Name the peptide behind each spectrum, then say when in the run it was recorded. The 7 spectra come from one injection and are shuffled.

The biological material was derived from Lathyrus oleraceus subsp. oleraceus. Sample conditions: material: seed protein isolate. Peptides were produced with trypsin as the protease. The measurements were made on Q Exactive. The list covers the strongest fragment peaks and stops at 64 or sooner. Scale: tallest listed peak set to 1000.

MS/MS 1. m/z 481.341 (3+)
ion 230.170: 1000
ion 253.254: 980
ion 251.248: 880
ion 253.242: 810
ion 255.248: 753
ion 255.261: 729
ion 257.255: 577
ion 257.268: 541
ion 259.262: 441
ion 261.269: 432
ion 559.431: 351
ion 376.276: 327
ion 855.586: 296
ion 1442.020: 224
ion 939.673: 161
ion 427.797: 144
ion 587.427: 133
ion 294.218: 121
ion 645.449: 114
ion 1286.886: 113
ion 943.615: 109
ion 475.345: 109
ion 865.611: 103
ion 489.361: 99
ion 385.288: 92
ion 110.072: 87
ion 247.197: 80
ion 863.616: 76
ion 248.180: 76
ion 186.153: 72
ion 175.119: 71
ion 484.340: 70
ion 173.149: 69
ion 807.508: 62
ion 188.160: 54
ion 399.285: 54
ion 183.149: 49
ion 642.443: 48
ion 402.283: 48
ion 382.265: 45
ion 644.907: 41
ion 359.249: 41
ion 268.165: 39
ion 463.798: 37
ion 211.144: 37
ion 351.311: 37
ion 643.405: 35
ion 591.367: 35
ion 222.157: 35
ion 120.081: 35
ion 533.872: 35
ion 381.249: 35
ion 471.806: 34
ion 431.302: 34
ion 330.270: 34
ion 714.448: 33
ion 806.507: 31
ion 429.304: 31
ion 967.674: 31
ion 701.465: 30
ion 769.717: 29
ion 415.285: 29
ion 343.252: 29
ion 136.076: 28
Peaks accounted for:
m/z 376.28: y1 +K[TMT6plex]
m/z 475.35: y2 +V
m/z 645.45: y4 +GL
m/z 855.59: y6 +PL
m/z 587.43: b1 +[TMT6plex]-K[TMT6plex]
m/z 294.22: b1 2+
m/z 399.29: b3 2+ +PL
m/z 427.80: b4 2+ +G
m/z 967.67: b5 +L
m/z 484.34: b5 2+
m/z 533.87: b6 2+ +V
m/z 359.25: y1-NH3
m/z 559.43: a1
m/z 939.67: a5
m/z 230.17: tag ion
Peptide call: [TMT6plex]-K[TMT6plex]PLGLVK[TMT6plex]
Estimated confidence: confident
Eluted at 45.7 min

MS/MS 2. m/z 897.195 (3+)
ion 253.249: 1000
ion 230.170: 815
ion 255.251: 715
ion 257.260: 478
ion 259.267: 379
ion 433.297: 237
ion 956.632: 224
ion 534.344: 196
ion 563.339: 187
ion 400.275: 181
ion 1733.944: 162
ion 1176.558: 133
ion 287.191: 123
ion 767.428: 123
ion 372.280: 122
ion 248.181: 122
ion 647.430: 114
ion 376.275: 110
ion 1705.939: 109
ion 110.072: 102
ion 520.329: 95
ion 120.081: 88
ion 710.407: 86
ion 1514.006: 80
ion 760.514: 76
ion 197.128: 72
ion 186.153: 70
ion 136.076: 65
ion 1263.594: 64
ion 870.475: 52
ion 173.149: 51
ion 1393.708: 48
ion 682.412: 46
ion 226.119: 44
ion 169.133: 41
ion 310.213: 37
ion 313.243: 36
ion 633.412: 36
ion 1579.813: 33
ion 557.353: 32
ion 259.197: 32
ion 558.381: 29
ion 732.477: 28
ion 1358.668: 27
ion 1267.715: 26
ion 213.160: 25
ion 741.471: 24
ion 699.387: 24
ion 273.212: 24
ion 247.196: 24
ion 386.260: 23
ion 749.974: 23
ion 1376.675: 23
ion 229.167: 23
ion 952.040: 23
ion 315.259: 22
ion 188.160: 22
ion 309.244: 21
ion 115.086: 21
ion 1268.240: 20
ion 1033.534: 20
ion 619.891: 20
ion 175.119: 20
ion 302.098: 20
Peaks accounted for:
m/z 376.28: y1 +K[TMT6plex]
m/z 433.30: y2 +G
m/z 534.34: y3 +T
m/z 647.43: y4 +L
m/z 760.51: y5 +L
m/z 956.63: y7 +PV
m/z 1514.01: y10 +SLK[TMT6plex]
m/z 287.19: b1 +[TMT6plex]-G
m/z 400.28: b2 +L
m/z 563.34: b3 +Y
m/z 710.41: b4 +F
m/z 767.43: b5 +G
m/z 1176.56: b8 +MYD
m/z 1263.59: b9 +S
m/z 1376.68: b10 +L
m/z 1733.94: b11 +K[TMT6plex]
m/z 1358.67: b10-H2O
m/z 259.20: a1
m/z 372.28: a2
m/z 682.41: a4
m/z 1705.94: a11
m/z 310.21: internal PVL
m/z 558.38: internal SLK[TMT6plex]
m/z 120.08: F immonium
m/z 136.08: Y immonium
m/z 230.17: tag ion
Peptide call: [TMT6plex]-GLYFGMYDSLK[TMT6plex]PVLLTGK[TMT6plex]
Estimated confidence: confident
Eluted at 82.4 min

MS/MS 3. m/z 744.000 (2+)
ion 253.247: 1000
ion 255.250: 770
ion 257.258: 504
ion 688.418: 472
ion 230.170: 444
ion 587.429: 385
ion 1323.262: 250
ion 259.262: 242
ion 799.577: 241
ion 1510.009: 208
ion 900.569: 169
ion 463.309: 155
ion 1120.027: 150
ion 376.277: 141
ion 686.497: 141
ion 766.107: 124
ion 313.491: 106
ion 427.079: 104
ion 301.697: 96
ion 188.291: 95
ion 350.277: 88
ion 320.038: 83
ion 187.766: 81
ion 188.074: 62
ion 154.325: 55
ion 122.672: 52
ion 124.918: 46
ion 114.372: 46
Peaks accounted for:
m/z 376.28: y1 +K[TMT6plex]
m/z 463.31: y2 +S
m/z 688.42: y4 +PQ
m/z 900.57: y6 +VL
m/z 587.43: b1 +[TMT6plex]-K[TMT6plex]
m/z 686.50: b2 +V
m/z 799.58: b3 +L
m/z 230.17: tag ion
Peptide call: [TMT6plex]-K[TMT6plex]VLPQSK[TMT6plex]
Estimated confidence: fairly confident
Eluted at 34.6 min

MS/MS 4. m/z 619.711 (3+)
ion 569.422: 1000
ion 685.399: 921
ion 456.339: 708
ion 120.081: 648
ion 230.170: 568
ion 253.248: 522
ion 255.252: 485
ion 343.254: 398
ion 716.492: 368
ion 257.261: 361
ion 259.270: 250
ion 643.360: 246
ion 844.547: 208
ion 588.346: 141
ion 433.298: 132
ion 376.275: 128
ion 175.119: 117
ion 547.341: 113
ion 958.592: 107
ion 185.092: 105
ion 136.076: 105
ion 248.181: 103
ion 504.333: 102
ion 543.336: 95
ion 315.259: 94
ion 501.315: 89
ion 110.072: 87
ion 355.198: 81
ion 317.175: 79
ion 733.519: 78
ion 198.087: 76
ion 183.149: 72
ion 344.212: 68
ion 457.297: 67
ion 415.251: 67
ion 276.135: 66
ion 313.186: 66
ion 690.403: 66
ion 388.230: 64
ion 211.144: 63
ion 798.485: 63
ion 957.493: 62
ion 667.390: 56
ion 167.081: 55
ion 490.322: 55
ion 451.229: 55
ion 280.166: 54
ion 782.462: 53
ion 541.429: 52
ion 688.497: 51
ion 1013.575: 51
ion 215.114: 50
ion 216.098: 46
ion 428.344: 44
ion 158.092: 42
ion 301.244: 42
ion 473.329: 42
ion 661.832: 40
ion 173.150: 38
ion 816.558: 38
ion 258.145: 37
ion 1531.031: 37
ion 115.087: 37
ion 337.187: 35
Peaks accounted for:
m/z 175.12: y1 +R
m/z 388.23: y4 +GVG
m/z 501.32: y5 +L
m/z 588.35: y6 +S
m/z 685.40: y7 +P
m/z 798.49: y8 +L
m/z 1013.58: y10 +NT
m/z 343.25: b1 +[TMT6plex]-L
m/z 456.34: b2 +L
m/z 569.42: b3 +I
m/z 716.49: b4 +F
m/z 844.55: b5 +Q
m/z 958.59: b6 +N
m/z 158.09: y1-NH3
m/z 215.11: y2-NH3
m/z 667.39: y7-H2O
m/z 315.26: a1
m/z 428.34: a2
m/z 541.43: a3
m/z 688.50: a4
m/z 816.56: a5
m/z 167.08: internal PS-H2O
m/z 183.15: internal LP-CO
m/z 185.09: internal PS
m/z 198.09: internal NT-H2O
m/z 211.14: internal LP
m/z 216.10: internal NT
m/z 258.15: internal SLG
m/z 276.14: internal FQ
m/z 355.20: internal PSLG
m/z 120.08: F immonium
m/z 230.17: tag ion
Peptide call: [TMT6plex]-LLIFQNTLPSLGVGR
Estimated confidence: confident
Eluted at 85.2 min

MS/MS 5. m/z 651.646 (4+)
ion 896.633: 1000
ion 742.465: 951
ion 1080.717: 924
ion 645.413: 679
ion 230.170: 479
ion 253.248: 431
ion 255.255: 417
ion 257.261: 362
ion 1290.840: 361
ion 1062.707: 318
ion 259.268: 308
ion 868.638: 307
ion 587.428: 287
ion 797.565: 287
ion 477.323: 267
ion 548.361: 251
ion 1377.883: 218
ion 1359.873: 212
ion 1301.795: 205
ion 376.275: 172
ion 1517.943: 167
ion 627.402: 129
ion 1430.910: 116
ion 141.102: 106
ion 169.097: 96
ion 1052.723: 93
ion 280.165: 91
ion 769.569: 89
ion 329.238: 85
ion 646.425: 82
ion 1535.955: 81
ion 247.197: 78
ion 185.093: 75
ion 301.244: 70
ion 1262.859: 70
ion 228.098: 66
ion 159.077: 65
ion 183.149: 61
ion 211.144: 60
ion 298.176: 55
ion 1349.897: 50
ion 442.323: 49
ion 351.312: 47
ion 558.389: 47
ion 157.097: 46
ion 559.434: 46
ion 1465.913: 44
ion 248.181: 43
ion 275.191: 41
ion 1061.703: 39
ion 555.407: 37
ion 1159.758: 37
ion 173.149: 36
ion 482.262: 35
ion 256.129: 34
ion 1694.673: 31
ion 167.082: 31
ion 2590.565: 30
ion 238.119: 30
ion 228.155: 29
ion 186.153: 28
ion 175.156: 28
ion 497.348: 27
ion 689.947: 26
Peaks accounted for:
m/z 376.28: y1 +K[TMT6plex]
m/z 477.32: y2 +T
m/z 548.36: y3 +A
m/z 645.41: y4 +P
m/z 742.47: y5 +P
m/z 587.43: b1 +[TMT6plex]-K[TMT6plex]
m/z 797.57: b3 +PL
m/z 896.63: b4 +V
m/z 497.35: b5 2+ +P
m/z 1080.72: b6 +S
m/z 1377.88: b9 +PLS
m/z 1535.96: b11 +AS
m/z 627.40: y4-H2O
m/z 1062.71: b6-H2O
m/z 1159.76: b7-H2O
m/z 1359.87: b9-H2O
m/z 1430.91: b10-H2O
m/z 1517.94: b11-H2O
m/z 559.43: a1
m/z 769.57: a3
m/z 868.64: a4
m/z 1052.72: a6
m/z 1349.90: a9
m/z 141.10: internal PA-CO
m/z 157.10: internal PS-CO
m/z 159.08: internal SA
m/z 167.08: internal PS-H2O
m/z 169.10: internal PA
m/z 183.15: internal PL-CO
m/z 185.09: internal PS
m/z 211.14: internal PL
m/z 238.12: internal ASP-H2O
m/z 256.13: internal ASP
m/z 280.17: internal SPL-H2O
m/z 298.18: internal SPL
m/z 482.26: internal PSPLS
m/z 230.17: tag ion
Peptide call: [TMT6plex]-K[TMT6plex]PLVPSPLSASASPAPPATK[TMT6plex]
Estimated confidence: confident
Eluted at 56.1 min

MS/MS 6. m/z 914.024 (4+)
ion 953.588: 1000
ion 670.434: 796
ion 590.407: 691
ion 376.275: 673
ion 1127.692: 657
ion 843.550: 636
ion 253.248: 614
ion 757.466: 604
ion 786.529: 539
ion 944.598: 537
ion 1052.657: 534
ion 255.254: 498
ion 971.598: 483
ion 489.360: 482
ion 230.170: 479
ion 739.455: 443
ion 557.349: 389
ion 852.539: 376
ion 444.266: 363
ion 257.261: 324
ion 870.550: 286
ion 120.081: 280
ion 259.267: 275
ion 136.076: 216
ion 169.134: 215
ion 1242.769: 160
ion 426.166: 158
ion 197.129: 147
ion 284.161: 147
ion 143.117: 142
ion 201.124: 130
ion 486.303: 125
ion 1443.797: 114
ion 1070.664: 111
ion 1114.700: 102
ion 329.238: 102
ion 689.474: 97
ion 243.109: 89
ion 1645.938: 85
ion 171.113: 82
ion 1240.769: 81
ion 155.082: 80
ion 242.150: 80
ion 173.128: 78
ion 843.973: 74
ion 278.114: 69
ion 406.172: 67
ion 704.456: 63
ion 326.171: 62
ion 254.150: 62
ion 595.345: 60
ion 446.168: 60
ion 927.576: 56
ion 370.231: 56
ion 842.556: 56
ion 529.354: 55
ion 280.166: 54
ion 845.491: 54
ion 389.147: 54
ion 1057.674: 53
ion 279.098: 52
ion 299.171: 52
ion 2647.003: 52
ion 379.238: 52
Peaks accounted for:
m/z 376.28: y1 +K[TMT6plex]
m/z 489.36: y2 +L
m/z 590.41: y3 +T
m/z 689.47: y4 +V
m/z 786.53: y5 +P
m/z 843.55: y6 +G
m/z 944.60: y7 +T
m/z 1057.67: y8 +I
m/z 1114.70: y9 +G
m/z 1242.77: y11 +GA
m/z 329.24: b1 +[TMT6plex]-V
m/z 444.27: b2 +D
m/z 557.35: b3 +L
m/z 670.43: b4 +L
m/z 757.47: b5 +S
m/z 870.55: b6 +L
m/z 971.60: b7 +T
m/z 1070.66: b8 +V
m/z 1127.69: b9 +G
m/z 1240.77: b10 +L
m/z 1645.94: b13 +QNY
m/z 927.58: y7-NH3
m/z 739.46: b5-H2O
m/z 852.54: b6-H2O
m/z 953.59: b7-H2O
m/z 1052.66: b8-H2O
m/z 842.56: a6
m/z 143.12: internal GL-CO
m/z 155.08: internal GP
m/z 169.13: internal PV-CO
m/z 171.11: internal GL
m/z 173.13: internal LS-CO
m/z 197.13: internal PV
m/z 201.12: internal LS
m/z 242.15: internal LQ
m/z 243.11: internal QN
m/z 254.15: internal GPV
m/z 278.11: internal NY
m/z 279.10: internal YD
m/z 299.17: internal GLQ
m/z 406.17: internal QNY
m/z 426.17: internal FYD
m/z 120.08: F immonium
m/z 136.08: Y immonium
m/z 230.17: tag ion
Peptide call: [TMT6plex]-VDLLSLTVGLQNYGAFYDLVGAGITGPVTLK[TMT6plex]
Estimated confidence: confident
Eluted at 111.7 min

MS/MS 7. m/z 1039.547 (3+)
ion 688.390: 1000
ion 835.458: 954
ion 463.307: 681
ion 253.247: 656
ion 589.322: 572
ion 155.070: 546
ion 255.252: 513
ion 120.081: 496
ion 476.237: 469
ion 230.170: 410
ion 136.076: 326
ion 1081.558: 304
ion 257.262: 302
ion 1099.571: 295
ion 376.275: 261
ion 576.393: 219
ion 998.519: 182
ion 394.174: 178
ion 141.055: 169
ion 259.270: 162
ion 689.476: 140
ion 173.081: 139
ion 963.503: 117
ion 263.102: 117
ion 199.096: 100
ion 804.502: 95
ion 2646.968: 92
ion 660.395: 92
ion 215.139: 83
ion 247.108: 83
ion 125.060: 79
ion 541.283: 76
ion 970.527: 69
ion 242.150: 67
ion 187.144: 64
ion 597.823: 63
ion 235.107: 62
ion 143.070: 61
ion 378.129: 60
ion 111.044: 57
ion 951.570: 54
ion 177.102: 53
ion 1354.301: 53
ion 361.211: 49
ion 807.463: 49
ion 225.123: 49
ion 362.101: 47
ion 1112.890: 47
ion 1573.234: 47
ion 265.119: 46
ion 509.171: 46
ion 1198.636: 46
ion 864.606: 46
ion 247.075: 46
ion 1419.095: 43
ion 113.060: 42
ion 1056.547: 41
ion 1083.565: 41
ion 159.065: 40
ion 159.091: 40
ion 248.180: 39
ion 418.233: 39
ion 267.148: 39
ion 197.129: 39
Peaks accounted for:
m/z 376.28: y1 +K[TMT6plex]
m/z 463.31: y2 +S
m/z 576.39: y3 +I
m/z 689.48: y4 +L
m/z 804.50: y5 +D
m/z 951.57: y6 +F
m/z 361.21: b1 +[TMT6plex]-M
m/z 476.24: b2 +D
m/z 589.32: b3 +L
m/z 688.39: b4 +V
m/z 835.46: b5 +F
m/z 998.52: b6 +Y
m/z 1099.57: b7 +T
m/z 1081.56: b7-H2O
m/z 660.40: a4
m/z 807.46: a5
m/z 970.53: a6
m/z 187.14: internal TL-CO
m/z 197.13: internal TL-H2O
m/z 215.14: internal TL
m/z 235.11: internal FD-CO
m/z 242.15: internal LQ
m/z 247.08: internal DM
m/z 247.11: internal YT-H2O
m/z 263.10: internal FD
m/z 265.12: internal YT
m/z 362.10: internal DMD
m/z 378.13: internal DFD
m/z 509.17: internal FDMD
m/z 120.08: F immonium
m/z 136.08: Y immonium
m/z 230.17: tag ion
Peptide call: [TMT6plex]-MDLVFYTLQLGFFDMDFDLISK[TMT6plex]
Estimated confidence: confident
Eluted at 114.9 min